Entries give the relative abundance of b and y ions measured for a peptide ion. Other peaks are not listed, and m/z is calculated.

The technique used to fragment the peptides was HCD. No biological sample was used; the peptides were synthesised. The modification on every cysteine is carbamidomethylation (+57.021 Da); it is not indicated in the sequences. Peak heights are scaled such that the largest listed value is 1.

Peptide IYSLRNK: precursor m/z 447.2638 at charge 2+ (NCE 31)
BEGIN PEAKS
780.4363|0.58 = y6
747.4148|0.03 = b6
617.3729|1.00 = y5
530.3409|0.05 = y4
417.2568|0.04 = y3
390.7218|0.26 = y6^2
309.1901|0.05 = y5^2
277.1547|0.10 = b2
261.1557|0.05 = y2
147.1128|0.13 = y1
END PEAKS

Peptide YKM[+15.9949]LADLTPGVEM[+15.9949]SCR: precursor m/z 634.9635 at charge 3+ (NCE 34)
BEGIN PEAKS
1106.5551|0.01 = b10
1052.4500|0.01 = y9
951.4023|0.45 = y8
870.4099|0.03 = y15^2
854.3495|0.32 = y7
851.4332|0.10 = b7
797.3281|0.11 = y6
738.3491|0.17 = b6
698.2596|0.30 = y5
623.3221|0.07 = b5
569.2170|0.17 = y4
552.2850|0.04 = b4
526.7286|0.03 = y9^2
525.2704|0.01 = b9^2
476.2048|1.00 = y8^2
439.2010|0.03 = b3
426.2202|0.01 = b7^2
422.1816|0.15 = y3
399.1677|0.02 = y6^2
369.6782|0.03 = b6^2
349.6335|0.01 = y5^2
335.1496|0.05 = y2
292.1656|0.11 = b2
175.1190|0.10 = y1
END PEAKS

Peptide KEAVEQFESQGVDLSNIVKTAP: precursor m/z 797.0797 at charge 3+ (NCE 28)
BEGIN PEAKS
1102.0657|0.08 = b20^2
1048.4945|0.09 = b9
961.4625|0.16 = b8
937.9601|0.17 = b17^2
832.4199|0.13 = b7
829.4778|0.08 = y8
724.3386|0.08 = b13^2
685.3515|0.18 = b6
617.2910|0.22 = b11^2
557.2930|0.11 = b5
481.2349|0.06 = b8^2
428.2504|0.15 = b4
416.2504|0.10 = y4
329.1819|0.08 = b3
258.1448|0.05 = b2
187.1077|0.12 = y2
116.0706|1.00 = y1
END PEAKS

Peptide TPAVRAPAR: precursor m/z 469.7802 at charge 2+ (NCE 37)
BEGIN PEAKS
764.4413|0.17 = b8
740.4526|0.05 = y7
669.4155|0.02 = y6
596.3515|0.04 = b6
570.3470|0.04 = y5
525.3143|0.10 = b5
419.2563|0.55 = y8^2
414.2459|0.47 = y4
370.7299|0.10 = y7^2
369.2133|0.04 = b4
343.2088|0.20 = y3
335.2114|0.07 = y6^2
285.6772|0.05 = y5^2
270.1448|0.22 = b3
246.1561|0.02 = y2
199.1077|0.21 = b2
175.1190|1.00 = y1
END PEAKS

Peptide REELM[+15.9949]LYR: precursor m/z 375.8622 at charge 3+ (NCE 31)
BEGIN PEAKS
675.3130|0.05 = b5
598.3018|0.06 = y4
528.2776|0.62 = b4
451.2664|0.55 = y3
415.1936|1.00 = b3
338.1823|0.41 = y2
286.1510|0.23 = b2
175.1190|0.43 = y1
END PEAKS